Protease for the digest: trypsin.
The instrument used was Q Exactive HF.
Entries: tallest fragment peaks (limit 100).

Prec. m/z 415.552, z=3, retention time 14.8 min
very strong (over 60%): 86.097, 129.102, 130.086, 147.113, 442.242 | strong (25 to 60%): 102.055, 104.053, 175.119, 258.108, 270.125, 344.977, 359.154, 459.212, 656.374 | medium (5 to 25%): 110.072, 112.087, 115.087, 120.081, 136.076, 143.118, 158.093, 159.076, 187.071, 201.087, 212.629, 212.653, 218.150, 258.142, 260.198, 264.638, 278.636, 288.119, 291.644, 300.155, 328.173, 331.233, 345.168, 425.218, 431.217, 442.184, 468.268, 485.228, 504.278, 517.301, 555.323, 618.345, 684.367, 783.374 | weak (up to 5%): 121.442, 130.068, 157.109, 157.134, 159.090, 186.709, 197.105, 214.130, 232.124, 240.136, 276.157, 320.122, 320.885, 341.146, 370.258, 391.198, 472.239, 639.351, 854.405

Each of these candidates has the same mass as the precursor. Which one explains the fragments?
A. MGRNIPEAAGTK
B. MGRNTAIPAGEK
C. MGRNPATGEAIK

The answer is C, MGRNPATGEAIK. Matched b and y fragment ions: 3 for A, 4 for B and 8 for C.

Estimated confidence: 0.99
Marked peaks: 147.11 is y1 | 260.20 is y2 | 331.23 is y3 | 517.30 is y5 | 618.35 is y6 | 345.17 is b3 | 459.21 is b4 | 278.64 is b5++ | 129.10 is y1-H2O | 130.09 is y1-NH3 | 442.18 is b4-NH3 | 270.13 is b5-NH3++ | 431.22 is a4 | 258.11 is internal GEA | 288.12 is internal TGE | 328.17 is internal GRN | 359.15 is internal ATGE | 86.10 is immonium L/I | 102.06 is immonium E | 104.05 is immonium M | 112.09 is immonium R-NH3